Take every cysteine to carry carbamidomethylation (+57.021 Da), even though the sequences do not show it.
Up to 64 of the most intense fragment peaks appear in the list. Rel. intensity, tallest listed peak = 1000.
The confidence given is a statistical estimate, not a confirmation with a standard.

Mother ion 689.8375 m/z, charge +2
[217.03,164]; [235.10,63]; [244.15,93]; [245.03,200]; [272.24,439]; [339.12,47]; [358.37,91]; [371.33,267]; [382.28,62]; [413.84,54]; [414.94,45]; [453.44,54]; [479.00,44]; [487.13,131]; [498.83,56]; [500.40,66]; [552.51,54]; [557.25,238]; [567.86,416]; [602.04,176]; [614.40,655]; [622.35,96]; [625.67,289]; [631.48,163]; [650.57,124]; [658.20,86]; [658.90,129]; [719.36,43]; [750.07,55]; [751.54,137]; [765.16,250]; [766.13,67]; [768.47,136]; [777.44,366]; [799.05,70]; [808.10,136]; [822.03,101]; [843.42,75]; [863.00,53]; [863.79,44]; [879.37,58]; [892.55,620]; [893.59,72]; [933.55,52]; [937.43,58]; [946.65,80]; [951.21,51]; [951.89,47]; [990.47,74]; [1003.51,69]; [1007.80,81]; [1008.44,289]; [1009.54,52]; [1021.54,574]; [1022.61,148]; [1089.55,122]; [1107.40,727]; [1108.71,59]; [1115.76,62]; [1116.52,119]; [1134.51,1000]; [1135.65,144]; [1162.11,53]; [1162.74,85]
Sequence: MIIEDYGGEVPR
ID confidence: 99%
Could also be: none in contention
Formula: C60H95N15O20S; Monoisotopic mass: 1377.6599 Da; Precursor error: +0.4 ppm; Matched intensity: 72%; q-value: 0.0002; Protein match: Endonuclease III (nth, P39788); Residues: 96-107; Organism: Bacillus subtilis; Residues whose order the peaks leave open: M1-I2, P11-R12
Explained peaks: 217.03 a2, 245.03 b2, 272.24 y2, 358.37 b3, 371.33 y3, 487.13 b4, 500.40 y4, 557.25 y5, 567.86 y10++, 602.04 b5, 614.40 y6, 765.16 b6, 766.13 b6 isotope, 777.44 y7, 879.37 b8, 892.55 y8, 893.59 y8 isotope, 990.47 b9-H2O, 1003.51 y9-H2O, 1008.44 b9, 1009.54 b9 isotope, 1021.54 y9, 1022.61 y9 isotope, 1089.55 b10-H2O, 1107.40 b10, 1116.52 y10-H2O, 1134.51 y10, 1135.65 y10 isotope

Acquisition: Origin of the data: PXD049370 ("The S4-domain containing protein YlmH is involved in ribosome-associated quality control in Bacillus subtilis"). Sample source (organism): Bacillus subtilis subsp. subtilis str. 168. Sample conditions: strain: 168; material: cells; medium: LB; extract: anti-FLAG affinity pull-down, in-gel tryptic digest. Protease used: trypsin. MS instrument: Q Exactive Plus. MS2 resolution: low (0.5 m/z tolerance).